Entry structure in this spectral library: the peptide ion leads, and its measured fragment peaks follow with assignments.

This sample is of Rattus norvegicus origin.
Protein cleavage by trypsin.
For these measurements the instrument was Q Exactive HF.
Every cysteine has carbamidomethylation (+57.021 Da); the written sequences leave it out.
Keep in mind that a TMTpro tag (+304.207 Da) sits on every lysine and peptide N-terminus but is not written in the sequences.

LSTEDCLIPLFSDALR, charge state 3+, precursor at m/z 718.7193
120.081  51 imm. F
136.076  28
175.119  68 y1
183.149  96 int(IP-CO)
211.144  65 int(IP)
213.087  45
230.170  15
245.077  16 int(ED)
276.065  15 int(DC)
288.203  19 y2
305.215  29 whole tag
342.130  44
348.257  29
359.240  94 y3
388.288  15
416.230  16
416.722  15
418.299  89 b1
451.320  77
480.752  28
505.331  81 b2
561.300  50 y5
566.347  17
570.358  22
588.368  40 b3-H2O
606.379  93 b3
619.374  168
623.368  51
631.309  17 int(PLFSDA)
654.342  26
699.399  19
708.368  196 y6
710.402  74
715.419  15
735.421  150 b4
751.394  16
765.421  29
814.426  44
821.452  102 y7
822.431  16
823.485  48
832.444  19 b5-H2O
850.448  230 b5
878.506  19
893.469  38
900.494  21 y8-H2O
901.477  32 y8-NH3
918.505  999 y8
919.468  182
936.566  20
960.494  17
961.500  40
982.483  68 a6
1010.479  326 b6
1031.534  53
1031.597  53 y9
1095.568  51 a7
1123.564  157 b7
1130.601  27
1144.673  15 y10
1201.638  20
1236.649  32 b8
1275.667  18
1435.807  38
Match probability: 99%

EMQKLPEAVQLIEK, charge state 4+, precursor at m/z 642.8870
110.071  18
143.118  18
199.108  25 int(PE-CO)
199.180  24
214.155  20
227.103  91 int(PE)
228.134  18 int(VQ)
230.170  29
232.177  18
298.140  125 int(PEA)
305.214  41 whole tag
353.182  18
369.213  22
388.288  41
397.208  30 int(PEAV)
434.257  36 b1
451.320  202 y1
525.267  32 int(PEAVQ)
538.352  69
562.352  62 y2-H2O
565.297  27 b2
579.360  23
580.362  382 y2
637.420  23
693.356  35 b3
693.447  224 y3
752.448  21
806.531  99 y4
839.479  17
868.434  30
896.500  28
916.578  16 y5-H2O
917.564  22 y5-NH3
932.432  49
934.590  25 y5
965.525  17
967.533  17
983.533  32
1019.464  20
1077.607  30
1080.616  61
1097.663  32 a4
1123.555  23
1125.657  526 b4
1186.553  26
1210.747  95 a5
1220.610  65
1238.742  999 b5
1283.604  55
1306.711  19
1377.749  25
1436.843  32 a7
1453.755  17
1464.838  294 b7
1475.815  20
1507.880  56 a8
1535.874  498 b8
1603.875  22
1606.948  41 a9
1634.943  299 b9
1651.969  39
1735.006  43 a10
1763.001  269 b10
1876.084  58 b11
Match probability: 99%

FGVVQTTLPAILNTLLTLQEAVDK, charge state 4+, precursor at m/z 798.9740
120.081  32 imm. F
141.102  38 int(PA-CO)
167.081  33
169.097  124 int(PA)
185.092  59
187.144  40 int(TL-CO)
212.103  84
215.139  34 int(TL)
228.134  121 int(VQ)
230.170  33
242.150  32 int(LQ)
258.108  56 int(QE)
282.182  156 int(LPA)
295.140  71
305.214  55 whole tag
311.172  70 int(VQT-H2O)
329.182  56 int(VQT)
348.257  122
367.270  38
388.288  35
395.265  71 int(LPAI)
442.266  34 int(ILNT)
451.320  380 y1
452.283  42 b1
509.306  119 b2
566.347  635 y2
566.838  75
580.379  49 a3
592.346  70
608.373  890 b3
610.357  58 int(PAILNT)
665.416  347 y3
705.430  83
707.442  999 b4
723.440  88
736.453  319 y4
819.498  53
835.500  332 b5
837.525  34
847.485  50 y5-H2O
865.495  234 y5
918.537  218 b6-H2O
919.559  158
936.547  109 b6
937.566  75
975.553  50 y6-H2O
976.527  80 y6-NH3
984.549  33
993.555  221 y6
1001.574  498
1019.584  570 b7-H2O
1032.646  85
1037.596  139 b7
1106.640  130 y7
1132.669  141 b8-H2O
1150.680  210 b8
1189.670  35 y8-H2O
1207.686  186 y8
1307.758  36
1320.771  139 y9
1433.856  65 y10
1742.015  47 b14-H2O
1760.030  34 b14
2395.335  49
Match probability: 99%

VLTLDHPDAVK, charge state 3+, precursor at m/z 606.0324
110.071  917 imm. H
136.076  48
185.092  48 int(PD-CO)
213.087  134 int(PD)
225.098  54 int(DH-CO)
230.170  75
232.177  31
233.180  49
235.119  32 int(HP)
253.093  32 int(DH)
284.124  170 int(PDA)
291.185  35
305.214  88 whole tag
355.198  49
376.288  57 a1
383.193  27 int(PDAV)
404.283  217 b1
406.262  60
420.241  26
450.317  26
451.320  433 y1
507.273  68
517.367  177 b2
519.346  116
550.388  181 y2
560.372  25
578.345  26
578.383  70
588.367  40
600.403  73 b3-H2O
618.415  240 b3
621.425  296 y3
673.370  49
677.382  40
713.488  37 b4-H2O
731.499  98 b4
736.452  240 y4
810.428  29
823.447  32
826.459  25
827.977  41
828.471  71
832.502  35
833.505  635 y5
845.524  60
846.525  999 b5
952.552  58 y6-H2O
955.590  125 a6
970.566  43 y6
983.584  246 b6
1037.537  38
1085.593  27 y7
1195.664  226 b8
1238.705  39 a9
1266.700  102 b9
1365.770  31 b10
1412.803  28 y10
1495.811  73
1501.838  52
1503.846  27
1640.941  48
1658.958  224
1815.078  118
1816.985  26
Match probability: 99%